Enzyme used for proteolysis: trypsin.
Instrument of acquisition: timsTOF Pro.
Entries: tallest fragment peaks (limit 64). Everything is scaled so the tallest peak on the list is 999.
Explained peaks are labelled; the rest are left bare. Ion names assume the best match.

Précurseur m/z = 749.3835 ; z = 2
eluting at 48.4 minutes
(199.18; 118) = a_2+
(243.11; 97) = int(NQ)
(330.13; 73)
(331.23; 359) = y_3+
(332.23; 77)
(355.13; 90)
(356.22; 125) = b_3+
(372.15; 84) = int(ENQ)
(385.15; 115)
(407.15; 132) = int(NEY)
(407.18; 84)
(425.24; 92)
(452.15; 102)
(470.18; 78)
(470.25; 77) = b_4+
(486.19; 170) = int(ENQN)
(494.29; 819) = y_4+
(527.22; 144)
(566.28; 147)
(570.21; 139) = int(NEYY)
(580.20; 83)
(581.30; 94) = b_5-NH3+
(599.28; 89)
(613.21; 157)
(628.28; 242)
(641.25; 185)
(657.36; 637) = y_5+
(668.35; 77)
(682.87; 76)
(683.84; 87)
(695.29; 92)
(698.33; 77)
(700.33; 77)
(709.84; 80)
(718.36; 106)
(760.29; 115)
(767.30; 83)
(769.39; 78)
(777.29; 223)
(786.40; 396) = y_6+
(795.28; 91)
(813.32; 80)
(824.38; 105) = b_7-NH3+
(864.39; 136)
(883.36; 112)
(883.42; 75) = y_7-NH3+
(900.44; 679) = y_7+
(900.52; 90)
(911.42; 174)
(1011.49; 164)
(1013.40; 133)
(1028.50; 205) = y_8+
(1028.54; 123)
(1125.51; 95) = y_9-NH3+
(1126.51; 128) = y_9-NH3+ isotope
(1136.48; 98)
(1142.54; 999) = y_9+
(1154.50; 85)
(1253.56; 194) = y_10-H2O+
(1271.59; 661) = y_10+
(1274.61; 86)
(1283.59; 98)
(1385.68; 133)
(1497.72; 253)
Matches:
- LLENQNEYYALK, 99%
Modifications: none
Matched intensity: 57%
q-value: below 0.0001
From protein: Tyrosine-protein kinase-like otk isoform X1 (LOC109048692, A0A9Q9X792)
Neutral mass: 1496.752 Da
Order not fixed by the main ion series: A10-K12